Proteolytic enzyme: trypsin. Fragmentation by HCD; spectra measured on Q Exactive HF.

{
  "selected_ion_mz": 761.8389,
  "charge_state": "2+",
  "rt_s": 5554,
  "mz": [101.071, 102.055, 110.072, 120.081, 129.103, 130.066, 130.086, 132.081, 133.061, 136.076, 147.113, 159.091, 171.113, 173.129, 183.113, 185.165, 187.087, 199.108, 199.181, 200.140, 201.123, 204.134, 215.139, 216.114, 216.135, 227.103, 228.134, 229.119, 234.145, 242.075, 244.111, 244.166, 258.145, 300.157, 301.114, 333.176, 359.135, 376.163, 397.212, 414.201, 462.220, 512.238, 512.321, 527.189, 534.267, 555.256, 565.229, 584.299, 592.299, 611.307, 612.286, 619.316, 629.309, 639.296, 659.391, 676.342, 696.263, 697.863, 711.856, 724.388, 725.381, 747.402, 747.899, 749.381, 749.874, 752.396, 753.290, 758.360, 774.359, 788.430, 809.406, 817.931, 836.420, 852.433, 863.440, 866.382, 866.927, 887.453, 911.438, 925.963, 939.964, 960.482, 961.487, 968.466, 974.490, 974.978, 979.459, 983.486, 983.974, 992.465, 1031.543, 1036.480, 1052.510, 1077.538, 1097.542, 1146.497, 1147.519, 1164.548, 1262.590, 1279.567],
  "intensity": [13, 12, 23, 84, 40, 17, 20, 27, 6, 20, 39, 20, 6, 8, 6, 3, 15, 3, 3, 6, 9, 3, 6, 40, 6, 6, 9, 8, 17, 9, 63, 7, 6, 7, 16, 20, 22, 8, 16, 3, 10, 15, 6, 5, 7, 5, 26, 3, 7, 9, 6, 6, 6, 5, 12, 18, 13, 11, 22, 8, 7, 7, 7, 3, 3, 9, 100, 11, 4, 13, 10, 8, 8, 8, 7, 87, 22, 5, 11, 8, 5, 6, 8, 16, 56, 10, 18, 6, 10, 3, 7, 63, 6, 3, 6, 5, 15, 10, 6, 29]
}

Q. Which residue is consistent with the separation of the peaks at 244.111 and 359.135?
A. Observed difference: 115.024. Matching residue: aspartate (D). Residue mass: 115.027.

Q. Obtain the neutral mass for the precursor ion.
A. 1521.663 Da. Working: subtract the proton mass 1.00728 from the m/z, then multiply by 2.

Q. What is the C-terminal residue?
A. K, that is, lysine.

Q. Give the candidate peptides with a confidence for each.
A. GWDQGLLGMCEGEK (prob. 99%)

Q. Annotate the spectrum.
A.
y7	753.290
y8	866.382
b2	244.111
y10	1036.480
y1-H2O	129.103
a2	216.114
y1	147.113
y12	1279.567
y5	565.229
b3	359.135
y3	333.176
immonium W	159.091
y1-NH3	130.086
y9	979.459
internal DQG	301.114
y11-NH3	1147.519
immonium Q	101.071
y6	696.263
immonium E	102.055
y4	462.220
y11	1164.548
y2-H2O	258.145
internal GL	171.113
b5-NH3	527.189
internal DQGL	414.201
Another precursor seems to contribute: LRELFEADPERFNNFSLNLNTNHGHILVDYSK [z=5] - y2 234.145, y4 512.238, b4 512.321, y5 611.307, b5 659.391, y6 724.388, b6 788.430, b8 974.490